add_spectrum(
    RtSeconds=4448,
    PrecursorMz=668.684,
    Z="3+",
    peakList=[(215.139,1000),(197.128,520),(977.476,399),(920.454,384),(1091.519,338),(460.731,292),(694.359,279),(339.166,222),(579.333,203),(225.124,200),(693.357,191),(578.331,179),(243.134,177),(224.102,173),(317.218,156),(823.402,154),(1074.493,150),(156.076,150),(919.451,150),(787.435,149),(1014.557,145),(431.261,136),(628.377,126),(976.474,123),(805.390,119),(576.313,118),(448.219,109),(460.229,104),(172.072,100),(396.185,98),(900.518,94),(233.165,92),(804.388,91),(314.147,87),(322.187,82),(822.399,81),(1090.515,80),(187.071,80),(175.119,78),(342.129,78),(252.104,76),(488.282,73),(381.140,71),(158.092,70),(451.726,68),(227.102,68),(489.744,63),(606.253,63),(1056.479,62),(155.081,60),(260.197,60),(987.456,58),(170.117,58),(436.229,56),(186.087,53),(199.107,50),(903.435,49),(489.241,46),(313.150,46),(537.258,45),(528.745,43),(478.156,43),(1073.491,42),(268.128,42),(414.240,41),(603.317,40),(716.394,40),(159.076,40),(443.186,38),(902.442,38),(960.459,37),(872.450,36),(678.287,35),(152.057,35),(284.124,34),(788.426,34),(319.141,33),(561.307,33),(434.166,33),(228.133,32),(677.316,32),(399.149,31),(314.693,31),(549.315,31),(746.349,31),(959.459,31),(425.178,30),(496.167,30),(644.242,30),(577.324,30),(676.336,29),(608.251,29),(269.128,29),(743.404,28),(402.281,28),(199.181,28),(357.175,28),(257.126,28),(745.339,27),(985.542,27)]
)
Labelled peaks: {"402.281": "y3", "628.377": "y5", "314.693": "y5 2+", "743.404": "y6", "872.450": "y7", "186.087": "b2", "920.454": "b17-H2O 2+", "158.092": "a2"}
Best candidate: NAFTGTGKELLEDPEVRK
Confidence in the match: fairly high, 90%
Molecular formula: C87H142N24O30
Monoisotopic mass: 2003.0324 Da
Backbone bonds with an ion: 5 of 17
From protein: Branched-chain amino acid ABC transporter, ATP-binding protein (SPO1937, Q5LS33)
Protein positions: 254-271
Protein's organism: Ruegeria pomeroyi
Precursor neutral mass: 2003.030 Da

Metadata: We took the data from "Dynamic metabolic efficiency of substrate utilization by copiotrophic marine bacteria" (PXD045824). The study's record names Alteromonas macleodii and Ruegeria pomeroyi DSS-3. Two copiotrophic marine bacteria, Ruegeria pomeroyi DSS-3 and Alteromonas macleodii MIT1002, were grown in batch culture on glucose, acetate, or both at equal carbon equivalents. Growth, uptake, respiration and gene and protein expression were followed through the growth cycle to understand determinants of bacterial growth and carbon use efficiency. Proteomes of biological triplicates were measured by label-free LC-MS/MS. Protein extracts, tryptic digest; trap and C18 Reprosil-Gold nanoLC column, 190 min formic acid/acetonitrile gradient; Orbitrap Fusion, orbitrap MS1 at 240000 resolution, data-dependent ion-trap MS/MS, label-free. Recorded for this sample: strain: DSS-3; material: cells; medium: glucose + acetate. For digestion, trypsin was used. MS instrument: Orbitrap Fusion.